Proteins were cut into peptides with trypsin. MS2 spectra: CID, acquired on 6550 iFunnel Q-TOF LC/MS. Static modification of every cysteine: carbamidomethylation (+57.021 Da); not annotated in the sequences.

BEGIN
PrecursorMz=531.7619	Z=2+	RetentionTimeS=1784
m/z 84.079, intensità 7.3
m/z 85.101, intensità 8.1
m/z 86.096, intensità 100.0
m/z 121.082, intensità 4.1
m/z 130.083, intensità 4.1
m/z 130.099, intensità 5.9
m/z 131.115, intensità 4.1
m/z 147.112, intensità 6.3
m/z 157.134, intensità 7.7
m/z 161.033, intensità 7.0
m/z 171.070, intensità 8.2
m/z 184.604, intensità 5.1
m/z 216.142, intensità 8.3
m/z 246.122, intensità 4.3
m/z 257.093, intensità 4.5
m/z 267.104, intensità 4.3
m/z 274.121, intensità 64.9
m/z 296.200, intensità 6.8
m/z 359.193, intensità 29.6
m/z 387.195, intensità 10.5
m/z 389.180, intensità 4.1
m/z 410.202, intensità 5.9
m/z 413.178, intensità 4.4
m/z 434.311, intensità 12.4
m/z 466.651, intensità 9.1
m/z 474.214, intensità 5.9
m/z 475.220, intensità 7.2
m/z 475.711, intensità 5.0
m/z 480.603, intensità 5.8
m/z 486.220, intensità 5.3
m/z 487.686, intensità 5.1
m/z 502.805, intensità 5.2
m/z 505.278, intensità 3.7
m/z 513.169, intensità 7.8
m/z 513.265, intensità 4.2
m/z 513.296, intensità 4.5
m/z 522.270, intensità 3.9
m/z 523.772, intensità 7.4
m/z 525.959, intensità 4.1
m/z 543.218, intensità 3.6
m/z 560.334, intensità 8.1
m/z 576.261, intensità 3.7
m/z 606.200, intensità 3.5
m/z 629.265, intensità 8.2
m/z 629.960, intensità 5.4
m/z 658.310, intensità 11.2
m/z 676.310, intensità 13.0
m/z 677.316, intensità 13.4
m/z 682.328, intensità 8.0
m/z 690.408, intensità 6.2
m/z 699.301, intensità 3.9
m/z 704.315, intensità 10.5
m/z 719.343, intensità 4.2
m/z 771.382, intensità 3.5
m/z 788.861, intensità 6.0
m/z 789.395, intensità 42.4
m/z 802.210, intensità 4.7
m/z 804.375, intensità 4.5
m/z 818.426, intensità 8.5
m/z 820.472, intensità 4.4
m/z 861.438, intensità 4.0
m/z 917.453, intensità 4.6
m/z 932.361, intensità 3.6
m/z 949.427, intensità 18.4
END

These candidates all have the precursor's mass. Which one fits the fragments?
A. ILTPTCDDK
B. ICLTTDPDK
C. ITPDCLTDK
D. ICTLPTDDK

B
Tally of matched b and y ions: 3 for A, 9 for B, 3 for C and 5 for D.

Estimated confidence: 0.99
Fragment assignments: 147.11 -> y1; 359.19 -> y3; 474.21 -> y4; 676.31 -> y6; 789.40 -> y7; 949.43 -> y8; 475.22 -> y8^2; 274.12 -> b2; 704.32 -> b6; 130.08 -> y1-17; 658.31 -> y6-18; 771.38 -> y7-18; 246.12 -> a2; 84.08 -> imm. K-17; 86.10 -> imm. L/I